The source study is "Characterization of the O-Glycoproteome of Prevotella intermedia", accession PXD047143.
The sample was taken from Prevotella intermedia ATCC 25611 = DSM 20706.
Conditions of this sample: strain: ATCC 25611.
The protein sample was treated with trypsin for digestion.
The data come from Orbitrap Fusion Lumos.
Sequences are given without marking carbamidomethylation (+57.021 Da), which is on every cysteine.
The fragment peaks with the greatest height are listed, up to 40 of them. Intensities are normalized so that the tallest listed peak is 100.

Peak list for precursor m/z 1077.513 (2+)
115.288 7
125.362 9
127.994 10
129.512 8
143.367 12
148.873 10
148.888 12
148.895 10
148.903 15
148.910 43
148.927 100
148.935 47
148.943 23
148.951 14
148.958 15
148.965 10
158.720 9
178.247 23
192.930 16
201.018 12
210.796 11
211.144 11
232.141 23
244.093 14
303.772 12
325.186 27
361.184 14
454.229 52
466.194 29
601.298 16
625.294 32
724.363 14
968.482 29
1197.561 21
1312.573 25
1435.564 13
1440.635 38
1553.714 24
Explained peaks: 232.141: y2 +GR | 361.184: y3 +E | 625.294: y5 +YT | 724.363: y6 +V | 968.482: y8 +MI | 1197.561: y10 +ND | 1312.573: y11 +D | 1440.635: y12 +Q | 1553.714: y13 +L | 211.144: b2 +[Delta:H(2)C(2)]-IA | 325.186: b3 +N | 454.229: b4 +E | 601.298: b5 +F | 244.093: int. NE
Possible identities:
- [Delta:H(2)C(2)]-IANEFLQDNDMIVYTEGR (85%)
Observed mass: 2153.011 Da
Order taken from the database: I1-A2, N9-D10, M11-I12, Y14-T15, G17-R18